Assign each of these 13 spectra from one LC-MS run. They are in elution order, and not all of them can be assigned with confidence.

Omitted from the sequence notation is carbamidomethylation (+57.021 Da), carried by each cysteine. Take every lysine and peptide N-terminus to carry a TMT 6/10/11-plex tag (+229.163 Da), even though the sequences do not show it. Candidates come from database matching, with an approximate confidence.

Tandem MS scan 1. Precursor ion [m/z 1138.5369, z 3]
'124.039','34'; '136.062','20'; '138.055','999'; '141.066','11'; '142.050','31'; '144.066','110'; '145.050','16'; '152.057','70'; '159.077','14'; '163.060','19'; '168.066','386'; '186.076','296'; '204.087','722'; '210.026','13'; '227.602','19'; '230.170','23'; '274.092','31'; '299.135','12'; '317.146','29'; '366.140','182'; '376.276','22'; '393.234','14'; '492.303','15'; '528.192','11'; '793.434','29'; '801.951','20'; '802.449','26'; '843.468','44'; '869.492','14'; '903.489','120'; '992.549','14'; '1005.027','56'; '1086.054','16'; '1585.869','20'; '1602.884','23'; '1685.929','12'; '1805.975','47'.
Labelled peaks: y1 = 376.276, y6 = 869.492, b1 = 393.234, b2 = 492.303, HexNAc fragment oxonium = 138.055, HexNAc fragment oxonium = 144.066, HexNAc-2H2O oxonium = 168.066, HexNAc-H2O oxonium = 186.076, HexNAc oxonium = 204.087, HexHexNAc oxonium = 366.140, Hex2HexNAc oxonium = 528.192, Y0^2 = 801.951, Y1^2 = 903.489, Y2^2 = 1005.027, Y3^2 = 1086.054, Y0 = 1602.884, Y1 = 1805.975, int GT-H2O = 141.066, int GT = 159.077, tag ion = 230.170, Y0^2 iso1 = 802.449
Likeliest peptide: YVQNGTYTAK plus an N-glycan near 1810 Da; its composition is open, taking the precursor as the M+1 isotope peak (confidence 90%)

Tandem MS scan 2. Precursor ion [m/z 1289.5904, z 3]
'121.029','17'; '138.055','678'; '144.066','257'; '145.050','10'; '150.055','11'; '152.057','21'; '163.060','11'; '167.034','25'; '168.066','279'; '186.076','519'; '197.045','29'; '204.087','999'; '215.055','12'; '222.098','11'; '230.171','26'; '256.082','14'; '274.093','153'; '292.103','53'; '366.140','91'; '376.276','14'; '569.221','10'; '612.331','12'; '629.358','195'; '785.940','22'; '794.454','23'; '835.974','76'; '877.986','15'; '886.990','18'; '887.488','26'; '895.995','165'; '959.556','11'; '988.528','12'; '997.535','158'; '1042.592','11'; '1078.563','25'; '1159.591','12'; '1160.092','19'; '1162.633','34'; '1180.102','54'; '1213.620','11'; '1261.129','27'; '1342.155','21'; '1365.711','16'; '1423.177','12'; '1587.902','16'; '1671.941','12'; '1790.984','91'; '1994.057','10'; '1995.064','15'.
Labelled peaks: y1 = 376.276, y6 = 959.556, b3 = 629.358, b3-NH3 = 612.331, HexNAc fragment oxonium = 138.055, HexNAc fragment oxonium = 144.066, HexNAc-2H2O oxonium = 168.066, HexNAc-H2O oxonium = 186.076, HexNAc oxonium = 204.087, NeuAc-H2O oxonium = 274.093, NeuAc oxonium = 292.103, HexHexNAc oxonium = 366.140, Y0^2 = 794.454, Y1^2 = 895.995, Y2^2 = 997.535, Y3^2 = 1078.563, Y4^2 = 1159.591, Y0 = 1587.902, Y1 = 1790.984, Y2 = 1994.057, tag ion = 230.171, Y4^2 iso1 = 1160.092, Y2 iso1 = 1995.064
Likeliest peptide: RQDPVSWNK plus an N-glycan near 2279 Da; its composition is open (confidence 90%)

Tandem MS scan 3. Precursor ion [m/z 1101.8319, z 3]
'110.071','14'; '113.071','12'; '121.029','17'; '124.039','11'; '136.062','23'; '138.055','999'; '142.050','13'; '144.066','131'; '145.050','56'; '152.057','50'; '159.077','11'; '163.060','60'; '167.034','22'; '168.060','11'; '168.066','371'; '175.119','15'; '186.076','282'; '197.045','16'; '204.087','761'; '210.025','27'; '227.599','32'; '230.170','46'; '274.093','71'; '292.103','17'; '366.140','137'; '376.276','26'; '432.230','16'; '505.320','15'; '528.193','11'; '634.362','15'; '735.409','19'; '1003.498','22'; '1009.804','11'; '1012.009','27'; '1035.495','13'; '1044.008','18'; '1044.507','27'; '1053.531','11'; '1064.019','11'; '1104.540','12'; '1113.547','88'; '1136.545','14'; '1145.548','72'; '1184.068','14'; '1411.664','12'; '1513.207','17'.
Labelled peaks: y1 = 376.276, y2 = 505.320, y3 = 634.362, y4 = 735.409, b2 = 432.230, HexNAc fragment oxonium = 138.055, HexNAc fragment oxonium = 144.066, HexNAc-2H2O oxonium = 168.066, HexNAc-H2O oxonium = 186.076, HexNAc oxonium = 204.087, HexHexNAc oxonium = 366.140, Hex2HexNAc oxonium = 528.193, Y0^2 = 1044.008, Y1^2 = 1145.548, tag ion = 230.170, Y0^2 iso1 = 1044.507
Likeliest peptide: SDINCSVM(+15.99)EATEEK carrying about 1216 Da of N-glycan of unsettled composition (confidence 90%)

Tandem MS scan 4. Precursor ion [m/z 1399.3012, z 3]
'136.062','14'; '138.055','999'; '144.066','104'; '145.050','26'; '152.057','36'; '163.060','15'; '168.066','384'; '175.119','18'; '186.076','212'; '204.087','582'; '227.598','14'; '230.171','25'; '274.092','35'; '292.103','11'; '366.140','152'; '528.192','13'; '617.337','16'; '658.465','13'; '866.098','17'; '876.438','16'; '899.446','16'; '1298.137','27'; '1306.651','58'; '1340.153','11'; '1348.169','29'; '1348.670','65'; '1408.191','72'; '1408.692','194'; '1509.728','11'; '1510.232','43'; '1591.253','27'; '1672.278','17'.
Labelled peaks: y1 = 175.119, y6 = 617.337, y8 = 876.438, b2 = 658.465, HexNAc fragment oxonium = 138.055, HexNAc fragment oxonium = 144.066, HexNAc-2H2O oxonium = 168.066, HexNAc-H2O oxonium = 186.076, HexNAc oxonium = 204.087, HexHexNAc oxonium = 366.140, Hex2HexNAc oxonium = 528.192, Y0^2 = 1306.651, Y1^2 = 1408.191, Y2^2 = 1509.728, tag ion = 230.171, Y1^2 iso1 = 1408.692
Likeliest peptide: AKQCNGTATCWCVNTAGVR plus an N-glycan near 1582 Da; its composition is open, taking the precursor as the M+2 isotope peak (confidence 90%)

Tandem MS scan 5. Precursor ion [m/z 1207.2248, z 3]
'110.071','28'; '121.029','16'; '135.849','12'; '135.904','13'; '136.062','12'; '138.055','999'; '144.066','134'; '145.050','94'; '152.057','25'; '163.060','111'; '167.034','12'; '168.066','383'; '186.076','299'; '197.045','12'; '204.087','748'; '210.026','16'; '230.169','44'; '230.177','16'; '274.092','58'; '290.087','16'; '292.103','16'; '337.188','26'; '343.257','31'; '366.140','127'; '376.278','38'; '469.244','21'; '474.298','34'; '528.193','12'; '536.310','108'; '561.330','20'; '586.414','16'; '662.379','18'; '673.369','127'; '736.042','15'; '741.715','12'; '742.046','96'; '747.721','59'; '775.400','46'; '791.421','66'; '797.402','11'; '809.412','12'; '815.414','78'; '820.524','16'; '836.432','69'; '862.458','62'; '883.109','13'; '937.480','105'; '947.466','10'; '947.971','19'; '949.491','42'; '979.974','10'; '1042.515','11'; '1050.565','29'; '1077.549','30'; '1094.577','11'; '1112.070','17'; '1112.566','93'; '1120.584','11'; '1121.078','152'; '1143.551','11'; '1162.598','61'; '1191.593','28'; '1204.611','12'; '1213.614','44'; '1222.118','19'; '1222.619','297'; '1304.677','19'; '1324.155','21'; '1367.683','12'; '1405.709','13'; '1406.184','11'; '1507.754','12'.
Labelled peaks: y1 = 376.278, y2 = 536.310, y3 = 673.369, y3^2 = 337.188, y4 = 836.432, y5 = 937.480, y5^2 = 469.244, y6 = 1050.565, b1 = 343.257, b2 = 474.298, b3 = 561.330, b4 = 662.379, b5 = 791.421, b6 = 862.458, b7 = 949.491, b8 = 1077.549, b9 = 1191.593, b10 = 1304.677, HexNAc fragment oxonium = 138.055, HexNAc fragment oxonium = 144.066, HexNAc-2H2O oxonium = 168.066, HexNAc-H2O oxonium = 186.076, HexNAc oxonium = 204.087, HexHexNAc oxonium = 366.140, Hex2HexNAc oxonium = 528.193, Y0^3 = 747.721, Y1^3 = 815.414, Y2^3 = 883.109, Y0^2 = 1121.078, Y1^2 = 1222.619, Y2^2 = 1324.155, imm H = 110.071, tag ion = 230.169
Likeliest peptide: LMSTEASQNITYHCK carrying about 1379 Da of N-glycan of unsettled composition (confidence 90%)

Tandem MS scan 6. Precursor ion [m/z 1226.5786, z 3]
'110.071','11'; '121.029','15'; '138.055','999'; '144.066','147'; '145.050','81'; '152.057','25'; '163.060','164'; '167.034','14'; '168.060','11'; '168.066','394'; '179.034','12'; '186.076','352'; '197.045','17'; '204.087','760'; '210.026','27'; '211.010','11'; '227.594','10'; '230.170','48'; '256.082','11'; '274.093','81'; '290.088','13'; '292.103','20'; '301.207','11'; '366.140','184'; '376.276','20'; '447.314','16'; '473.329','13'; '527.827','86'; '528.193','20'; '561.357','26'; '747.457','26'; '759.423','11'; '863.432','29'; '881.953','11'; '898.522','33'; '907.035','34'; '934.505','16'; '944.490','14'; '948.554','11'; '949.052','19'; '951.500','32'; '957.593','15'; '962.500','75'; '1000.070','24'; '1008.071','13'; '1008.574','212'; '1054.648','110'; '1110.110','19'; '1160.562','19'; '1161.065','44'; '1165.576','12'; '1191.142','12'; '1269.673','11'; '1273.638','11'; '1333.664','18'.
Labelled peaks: y1 = 376.276, y2 = 447.314, y3 = 561.357, y5 = 747.457, y7 = 957.593, y8 = 1054.648, y8^2 = 527.827, b1 = 301.207, b6 = 759.423, HexNAc fragment oxonium = 138.055, HexNAc fragment oxonium = 144.066, HexNAc-2H2O oxonium = 168.066, HexNAc-H2O oxonium = 186.076, HexNAc oxonium = 204.087, HexHexNAc oxonium = 366.140, Hex2HexNAc oxonium = 528.193, Y0^2 = 907.035, Y1^2 = 1008.574, Y2^2 = 1110.110, Y3^2 = 1191.142, tag ion = 230.170
Likeliest peptide: AANSSVPPISVNAK plus an N-glycan near 1865 Da; its composition is open (confidence 90%)

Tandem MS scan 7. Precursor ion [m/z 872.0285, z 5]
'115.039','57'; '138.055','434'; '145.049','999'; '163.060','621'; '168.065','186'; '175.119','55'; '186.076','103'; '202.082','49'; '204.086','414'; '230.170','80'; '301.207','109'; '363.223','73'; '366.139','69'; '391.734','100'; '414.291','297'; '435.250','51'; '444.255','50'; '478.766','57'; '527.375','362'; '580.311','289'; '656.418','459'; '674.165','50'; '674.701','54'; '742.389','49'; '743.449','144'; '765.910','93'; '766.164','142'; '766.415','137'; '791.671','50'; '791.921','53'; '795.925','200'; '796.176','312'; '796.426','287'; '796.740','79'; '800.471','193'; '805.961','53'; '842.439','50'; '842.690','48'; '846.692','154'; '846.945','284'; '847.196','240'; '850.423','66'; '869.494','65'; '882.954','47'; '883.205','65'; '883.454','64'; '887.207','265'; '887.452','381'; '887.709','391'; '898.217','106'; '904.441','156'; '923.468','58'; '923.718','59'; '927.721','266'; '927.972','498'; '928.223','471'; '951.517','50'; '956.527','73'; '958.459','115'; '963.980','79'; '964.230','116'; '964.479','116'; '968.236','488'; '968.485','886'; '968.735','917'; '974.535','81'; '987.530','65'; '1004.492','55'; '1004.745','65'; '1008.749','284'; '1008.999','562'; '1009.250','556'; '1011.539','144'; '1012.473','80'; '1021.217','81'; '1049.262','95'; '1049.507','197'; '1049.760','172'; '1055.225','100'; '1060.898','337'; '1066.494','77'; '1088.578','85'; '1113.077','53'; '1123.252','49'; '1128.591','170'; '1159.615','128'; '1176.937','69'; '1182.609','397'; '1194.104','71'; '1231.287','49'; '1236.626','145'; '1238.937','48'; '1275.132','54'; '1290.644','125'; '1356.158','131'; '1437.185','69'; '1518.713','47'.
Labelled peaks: y1 = 175.119, b1 = 301.207, b2 = 414.291, b3 = 527.375, b4 = 656.418, b5 = 743.449, b6 = 800.471, b8 = 974.535, b9 = 1088.578, b10 = 1159.615, b7-H2O = 869.494, b8-H2O = 956.527, HexNAc fragment oxonium = 138.055, HexNAc-2H2O oxonium = 168.065, HexNAc-H2O oxonium = 186.076, HexNAc oxonium = 204.086, HexHexNAc oxonium = 366.139, Y1^4 = 795.925, Y2^4 = 846.692, Y3^4 = 887.207, Y4^4 = 927.721, Y5^4 = 968.236, Y1^3 = 1060.898, Y2^3 = 1128.591, Y3^3 = 1182.609, Y4^3 = 1236.626, Y5^3 = 1290.644, tag ion = 230.170, Y1^4 iso1 = 796.176, Y1^4 iso2 = 796.426, Y2^4 iso1 = 846.945, Y2^4 iso2 = 847.196, Y3^4 iso1 = 887.452, Y3^4 iso2 = 887.709, Y4^4 iso1 = 927.972, Y4^4 iso2 = 928.223, Y5^4 iso1 = 968.485, Y5^4 iso2 = 968.735
Likeliest peptide: AILESGSSNAPWAVKHPEEARNR, glycosylated (about 1379 Da of glycan, composition uncertain) (confidence 90%)

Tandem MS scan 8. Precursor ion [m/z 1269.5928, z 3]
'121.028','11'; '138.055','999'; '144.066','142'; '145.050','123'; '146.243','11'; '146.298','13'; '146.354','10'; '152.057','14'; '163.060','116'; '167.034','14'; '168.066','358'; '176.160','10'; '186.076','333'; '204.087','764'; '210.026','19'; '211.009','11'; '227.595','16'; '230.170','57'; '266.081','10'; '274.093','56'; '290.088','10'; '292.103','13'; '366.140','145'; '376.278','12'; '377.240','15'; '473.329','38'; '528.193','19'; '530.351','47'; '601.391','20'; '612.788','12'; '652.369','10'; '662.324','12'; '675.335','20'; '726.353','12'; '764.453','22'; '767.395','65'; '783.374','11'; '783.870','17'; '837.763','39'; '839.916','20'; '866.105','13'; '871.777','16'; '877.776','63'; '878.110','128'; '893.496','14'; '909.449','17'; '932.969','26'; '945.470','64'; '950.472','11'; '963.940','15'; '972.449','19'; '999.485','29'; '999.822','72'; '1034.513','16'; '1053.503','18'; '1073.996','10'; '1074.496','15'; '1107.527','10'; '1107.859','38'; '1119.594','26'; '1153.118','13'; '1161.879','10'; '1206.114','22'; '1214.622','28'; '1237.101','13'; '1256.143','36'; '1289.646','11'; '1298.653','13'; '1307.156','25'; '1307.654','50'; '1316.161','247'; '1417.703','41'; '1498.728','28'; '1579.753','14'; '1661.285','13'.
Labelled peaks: nothing assigned
Likeliest peptide: no reliable match

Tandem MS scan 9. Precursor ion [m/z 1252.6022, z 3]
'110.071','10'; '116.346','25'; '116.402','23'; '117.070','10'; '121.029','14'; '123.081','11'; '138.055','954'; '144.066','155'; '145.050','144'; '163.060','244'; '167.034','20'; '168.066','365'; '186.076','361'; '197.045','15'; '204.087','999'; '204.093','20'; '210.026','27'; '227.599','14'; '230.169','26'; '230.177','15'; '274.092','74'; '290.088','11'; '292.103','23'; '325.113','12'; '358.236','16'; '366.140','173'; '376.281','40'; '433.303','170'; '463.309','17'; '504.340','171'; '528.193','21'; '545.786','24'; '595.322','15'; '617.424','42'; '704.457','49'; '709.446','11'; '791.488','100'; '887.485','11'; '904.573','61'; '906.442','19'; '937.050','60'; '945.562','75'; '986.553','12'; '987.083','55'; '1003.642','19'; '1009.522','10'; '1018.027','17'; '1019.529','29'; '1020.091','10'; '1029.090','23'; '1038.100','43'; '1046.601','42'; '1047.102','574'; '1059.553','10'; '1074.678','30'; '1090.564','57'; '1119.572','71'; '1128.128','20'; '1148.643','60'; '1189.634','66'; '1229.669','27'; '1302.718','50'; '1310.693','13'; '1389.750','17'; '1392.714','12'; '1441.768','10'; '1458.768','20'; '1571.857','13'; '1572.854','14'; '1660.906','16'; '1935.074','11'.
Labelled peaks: y1 = 376.281, y2 = 433.303, y3 = 504.340, y4 = 617.424, y5 = 704.457, y6 = 791.488, y7 = 904.573, y8 = 1003.642, y9 = 1074.678, b1 = 358.236, b7 = 887.485, b8 = 986.553, HexNAc fragment oxonium = 138.055, HexNAc fragment oxonium = 144.066, HexNAc-2H2O oxonium = 168.066, HexNAc-H2O oxonium = 186.076, HexNAc oxonium = 204.087, HexHexNAc oxonium = 366.140, Hex2HexNAc oxonium = 528.193, Y0^2 = 945.562, Y1^2 = 1047.102, Y2^2 = 1148.643, Y3^2 = 1229.669, Y4^2 = 1310.693
Likeliest peptide: QSNGSIAVISSLAGK carrying about 1865 Da of N-glycan of unsettled composition, taking the precursor as the M+1 isotope peak (confidence 90%)

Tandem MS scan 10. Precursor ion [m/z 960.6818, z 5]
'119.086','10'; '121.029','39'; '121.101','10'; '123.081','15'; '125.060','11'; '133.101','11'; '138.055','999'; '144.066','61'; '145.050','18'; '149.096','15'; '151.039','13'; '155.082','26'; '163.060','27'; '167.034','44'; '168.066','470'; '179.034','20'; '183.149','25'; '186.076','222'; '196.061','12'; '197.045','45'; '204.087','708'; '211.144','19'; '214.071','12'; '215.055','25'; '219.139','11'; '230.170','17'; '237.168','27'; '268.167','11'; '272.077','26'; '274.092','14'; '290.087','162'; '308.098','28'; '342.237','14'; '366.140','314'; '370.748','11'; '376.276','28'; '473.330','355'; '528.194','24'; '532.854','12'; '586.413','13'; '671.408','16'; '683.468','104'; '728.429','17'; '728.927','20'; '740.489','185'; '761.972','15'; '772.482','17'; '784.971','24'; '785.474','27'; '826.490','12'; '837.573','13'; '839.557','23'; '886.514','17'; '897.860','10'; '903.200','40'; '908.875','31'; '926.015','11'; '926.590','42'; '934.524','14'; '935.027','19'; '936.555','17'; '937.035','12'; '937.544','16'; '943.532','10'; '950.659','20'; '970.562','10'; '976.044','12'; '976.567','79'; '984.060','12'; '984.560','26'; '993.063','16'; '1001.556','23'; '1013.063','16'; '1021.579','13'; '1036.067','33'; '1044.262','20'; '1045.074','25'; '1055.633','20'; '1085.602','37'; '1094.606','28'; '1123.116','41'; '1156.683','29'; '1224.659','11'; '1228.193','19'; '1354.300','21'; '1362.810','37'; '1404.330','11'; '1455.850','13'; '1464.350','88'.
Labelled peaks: y1 = 376.276, y2 = 473.330, y2^2 = 237.168, y3 = 586.413, y4 = 683.468, y4^2 = 342.237, y5 = 740.489, y5^2 = 370.748, y6 = 839.557, y7 = 926.590, y8 = 1055.633, y9 = 1156.683, y16^2 = 1013.063, b3 = 837.573, b4 = 950.659, b5^2 = 532.854, b7^2 = 671.408, b8 = 1455.850, b8^2 = 728.429, b9^2 = 784.971, b12^2 = 943.532, b13^2 = 993.063, b14^2 = 1021.579, b10-H2O^2 = 826.490, b12-H2O^2 = 934.524, b12-NH3^2 = 935.027, b13-H2O^2 = 984.060, b13-NH3^2 = 984.560, HexNAc fragment oxonium = 138.055, HexNAc fragment oxonium = 144.066, HexNAc-2H2O oxonium = 168.066, HexNAc-H2O oxonium = 186.076, HexNAc oxonium = 204.087, NeuGc-H2O oxonium = 290.087, NeuGc oxonium = 308.098, HexHexNAc oxonium = 366.140, Hex2HexNAc oxonium = 528.194, Y0^3 = 908.875, Y1^3 = 976.567, Y2^3 = 1044.262, Y0^2 = 1362.810, Y1^2 = 1464.350, int GP = 155.082, int PL-CO = 183.149, int PL = 211.144, int GPL = 268.167, tag ion = 230.170, b8^2 iso1 = 728.927, b9^2 iso1 = 785.474
Likeliest peptide: KLHINYNNLTESVGPLPK plus an N-glycan near 2075 Da; its composition is open (confidence 90%)

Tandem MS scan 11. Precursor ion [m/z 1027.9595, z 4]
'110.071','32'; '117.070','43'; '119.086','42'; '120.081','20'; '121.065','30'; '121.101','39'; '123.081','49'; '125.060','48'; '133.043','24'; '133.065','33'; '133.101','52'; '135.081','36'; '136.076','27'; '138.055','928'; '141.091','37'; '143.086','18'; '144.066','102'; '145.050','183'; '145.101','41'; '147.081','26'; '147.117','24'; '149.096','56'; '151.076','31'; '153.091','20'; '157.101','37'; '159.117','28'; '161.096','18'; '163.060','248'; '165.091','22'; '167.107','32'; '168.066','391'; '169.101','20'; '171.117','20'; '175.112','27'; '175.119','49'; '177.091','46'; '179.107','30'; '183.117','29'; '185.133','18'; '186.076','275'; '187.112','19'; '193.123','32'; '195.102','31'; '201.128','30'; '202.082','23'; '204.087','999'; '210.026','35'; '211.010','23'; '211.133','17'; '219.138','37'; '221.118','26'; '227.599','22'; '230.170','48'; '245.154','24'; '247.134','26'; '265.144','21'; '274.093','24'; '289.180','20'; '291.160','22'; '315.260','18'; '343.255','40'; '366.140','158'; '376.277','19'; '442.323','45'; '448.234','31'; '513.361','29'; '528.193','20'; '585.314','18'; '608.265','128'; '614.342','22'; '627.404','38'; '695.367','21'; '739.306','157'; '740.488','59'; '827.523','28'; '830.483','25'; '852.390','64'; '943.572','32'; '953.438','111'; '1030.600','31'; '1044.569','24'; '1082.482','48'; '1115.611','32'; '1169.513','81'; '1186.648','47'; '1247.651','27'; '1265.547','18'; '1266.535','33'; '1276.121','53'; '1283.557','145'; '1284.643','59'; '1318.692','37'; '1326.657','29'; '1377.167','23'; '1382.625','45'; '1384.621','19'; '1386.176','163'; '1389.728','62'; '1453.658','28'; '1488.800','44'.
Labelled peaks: y1 = 175.119, y3 = 448.234, y4 = 608.265, y5 = 739.306, y6 = 852.390, y7 = 953.438, y8 = 1082.482, y9 = 1169.513, y10 = 1283.557, y11 = 1382.625, y12 = 1453.658, b1 = 343.255, b2 = 442.323, b3 = 513.361, b4 = 627.404, b5 = 740.488, b6 = 827.523, b8 = 1044.569, b9 = 1115.611, b10 = 1186.648, y10-H2O = 1265.547, y10-NH3 = 1266.535, a1 = 315.260, HexNAc fragment oxonium = 138.055, HexNAc fragment oxonium = 144.066, HexNAc-2H2O oxonium = 168.066, HexNAc-H2O oxonium = 186.076, HexNAc oxonium = 204.087, HexHexNAc oxonium = 366.140, Hex2HexNAc oxonium = 528.193, Y0^2 = 1284.643, Y1^2 = 1386.176, int NS = 202.082, imm C(cam) = 133.043, tag ion = 230.170
Likeliest peptide: IVAN(+1540.53)LSGCAAVNSETLMCCLR (confidence 90%)
Calculated monoisotopic mass: 4107.7816 Da; Precursor error: +6.6 ppm; Backbone bonds with an ion: 18 of 20; Protein's organism: Mus musculus

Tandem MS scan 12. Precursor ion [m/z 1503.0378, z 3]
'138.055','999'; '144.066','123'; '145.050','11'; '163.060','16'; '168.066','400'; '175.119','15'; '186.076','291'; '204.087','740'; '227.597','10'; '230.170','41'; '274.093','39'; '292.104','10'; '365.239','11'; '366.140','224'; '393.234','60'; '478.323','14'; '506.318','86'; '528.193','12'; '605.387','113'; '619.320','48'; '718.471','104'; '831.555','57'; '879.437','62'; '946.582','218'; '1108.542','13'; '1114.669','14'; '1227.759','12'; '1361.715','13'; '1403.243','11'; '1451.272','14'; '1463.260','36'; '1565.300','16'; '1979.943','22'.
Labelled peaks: y1 = 175.119, y5 = 619.320, y7 = 879.437, y9 = 1108.542, b1 = 393.234, b2 = 506.318, b3 = 605.387, b4 = 718.471, b5 = 831.555, b6 = 946.582, b8 = 1114.669, b9 = 1227.759, a1 = 365.239, a2 = 478.323, HexNAc fragment oxonium = 138.055, HexNAc fragment oxonium = 144.066, HexNAc-2H2O oxonium = 168.066, HexNAc-H2O oxonium = 186.076, HexNAc oxonium = 204.087, HexHexNAc oxonium = 366.140, Hex2HexNAc oxonium = 528.193, Y0^2 = 1361.715, Y1^2 = 1463.260, tag ion = 230.170
Likeliest peptide: YIVILDPAISGNETQPYPAFER carrying about 1785 Da of N-glycan of unsettled composition (confidence 90%)

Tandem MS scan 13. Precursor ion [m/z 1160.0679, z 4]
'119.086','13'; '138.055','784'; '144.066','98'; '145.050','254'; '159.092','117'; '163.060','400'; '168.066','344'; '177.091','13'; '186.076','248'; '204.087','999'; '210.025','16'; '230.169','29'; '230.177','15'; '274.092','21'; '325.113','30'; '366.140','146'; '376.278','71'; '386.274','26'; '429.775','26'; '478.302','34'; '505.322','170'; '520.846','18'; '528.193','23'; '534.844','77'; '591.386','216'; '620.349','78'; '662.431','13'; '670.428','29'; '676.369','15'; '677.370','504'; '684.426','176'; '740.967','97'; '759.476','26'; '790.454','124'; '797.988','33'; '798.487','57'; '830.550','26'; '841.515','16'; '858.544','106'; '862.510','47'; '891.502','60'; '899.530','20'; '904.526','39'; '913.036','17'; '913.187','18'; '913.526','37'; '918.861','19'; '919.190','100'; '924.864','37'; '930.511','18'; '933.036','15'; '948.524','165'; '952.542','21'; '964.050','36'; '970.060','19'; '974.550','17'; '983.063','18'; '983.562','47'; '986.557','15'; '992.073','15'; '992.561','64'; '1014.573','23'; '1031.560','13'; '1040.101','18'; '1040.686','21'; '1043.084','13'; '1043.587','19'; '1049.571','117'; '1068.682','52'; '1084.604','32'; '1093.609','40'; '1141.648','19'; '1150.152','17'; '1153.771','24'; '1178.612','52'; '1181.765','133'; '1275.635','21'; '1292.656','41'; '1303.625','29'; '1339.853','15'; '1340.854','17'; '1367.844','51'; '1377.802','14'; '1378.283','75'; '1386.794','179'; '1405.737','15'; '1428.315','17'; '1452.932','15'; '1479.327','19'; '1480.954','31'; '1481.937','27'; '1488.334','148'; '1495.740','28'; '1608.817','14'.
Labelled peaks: y1 = 376.278, y2 = 505.322, y3 = 620.349, y4 = 677.370, y5 = 790.454, y6 = 891.502, y7 = 948.524, y8 = 1049.571, y9 = 1178.612, y10 = 1292.656, y11 = 1405.737, b1 = 386.274, b4 = 759.476, b5 = 858.544, b5^2 = 429.775, b6^2 = 478.302, b7 = 1068.682, b7^2 = 534.844, b8 = 1181.765, b8^2 = 591.386, b9 = 1367.844, b9^2 = 684.426, b10^2 = 740.967, b11^2 = 797.988, b12^2 = 862.510, b13^2 = 913.036, b15^2 = 992.073, y7-H2O = 930.511, y8-H2O = 1031.560, y10-NH3 = 1275.635, b5-NH3 = 841.515, b13-NH3^2 = 904.526, b14-NH3^2 = 933.036, b15-H2O^2 = 983.063, b15-NH3^2 = 983.562, b16-NH3^2 = 1040.101, a5 = 830.550, a7 = 1040.686, a8 = 1153.771, a9 = 1339.853, HexNAc fragment oxonium = 138.055, HexNAc fragment oxonium = 144.066, HexNAc-2H2O oxonium = 168.066, HexNAc-H2O oxonium = 186.076, HexNAc oxonium = 204.087, HexHexNAc oxonium = 366.140, Hex2HexNAc oxonium = 528.193, Y0^3 = 924.864, Y1^3 = 992.561, Y0^2 = 1386.794, Y1^2 = 1488.334, imm W = 159.092, tag ion = 230.169, b11^2 iso1 = 798.487, a9 iso1 = 1340.854
Likeliest peptide: RPYIVPILWLNETGTIGDEK carrying about 1865 Da of N-glycan of unsettled composition (confidence 90%)

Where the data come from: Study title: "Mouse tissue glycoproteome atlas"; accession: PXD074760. The sample analysed here came from Mus musculus. This study builds a tissue-resolved N-glycoproteome and proteome atlas of adult male and female C57BL/6N mice across 19 tissues to find sex-linked glycosylation differences. For each tissue, digests from five male and five female mice plus a pooled reference were TMT11plex-labelled, then analysed as HILIC-enriched glycopeptide and unenriched peptide fractions. Experimental condition: strain: C57BL/6N; material: small intestine; extract: glycopeptide enriched (ZIC-HILIC); sex: 5 male and 5 female mice plus pooled reference in one TMT set. Cleaved with trypsin. Instrument and fragmentation method: Orbitrap Exploris 240, HCD.